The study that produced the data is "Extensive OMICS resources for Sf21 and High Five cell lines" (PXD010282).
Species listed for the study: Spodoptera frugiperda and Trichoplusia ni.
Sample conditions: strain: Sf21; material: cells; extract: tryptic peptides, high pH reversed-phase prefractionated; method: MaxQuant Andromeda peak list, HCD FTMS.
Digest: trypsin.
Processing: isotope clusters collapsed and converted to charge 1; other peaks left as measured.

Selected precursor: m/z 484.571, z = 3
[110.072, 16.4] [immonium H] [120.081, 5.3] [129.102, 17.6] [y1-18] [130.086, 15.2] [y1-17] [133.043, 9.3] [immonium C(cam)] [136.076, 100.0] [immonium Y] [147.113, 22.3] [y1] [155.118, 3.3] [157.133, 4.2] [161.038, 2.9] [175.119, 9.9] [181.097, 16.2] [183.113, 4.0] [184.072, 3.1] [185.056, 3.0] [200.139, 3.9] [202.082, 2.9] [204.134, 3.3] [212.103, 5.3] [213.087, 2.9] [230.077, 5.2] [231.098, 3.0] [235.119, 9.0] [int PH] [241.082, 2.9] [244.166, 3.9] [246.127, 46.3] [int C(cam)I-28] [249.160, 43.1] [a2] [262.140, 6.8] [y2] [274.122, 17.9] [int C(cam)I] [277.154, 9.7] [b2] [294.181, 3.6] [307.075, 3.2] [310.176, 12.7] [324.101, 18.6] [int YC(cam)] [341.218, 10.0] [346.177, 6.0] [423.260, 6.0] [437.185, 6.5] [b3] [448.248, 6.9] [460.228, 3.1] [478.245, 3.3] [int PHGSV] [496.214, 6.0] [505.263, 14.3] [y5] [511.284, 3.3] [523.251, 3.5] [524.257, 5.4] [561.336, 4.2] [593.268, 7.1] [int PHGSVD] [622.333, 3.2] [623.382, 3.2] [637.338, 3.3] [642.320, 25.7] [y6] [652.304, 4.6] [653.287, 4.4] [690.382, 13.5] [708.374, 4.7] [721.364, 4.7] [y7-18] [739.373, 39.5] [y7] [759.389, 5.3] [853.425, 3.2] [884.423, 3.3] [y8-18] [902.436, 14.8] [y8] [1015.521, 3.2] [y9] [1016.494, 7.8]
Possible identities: {"IYC(cam)IYPHGSVDK": "very high, 99%"}
PTMs: carbamidomethylation on C3 | Molecular formula: C66H98N16O19S | Monoisotopic mass: 1450.6915 Da | Intensity explained: 68% | Bonds covered: 8 of 11 | Termini: one end was not made by the enzyme | Residues whose order the peaks leave open: I1-Y2, G8-V10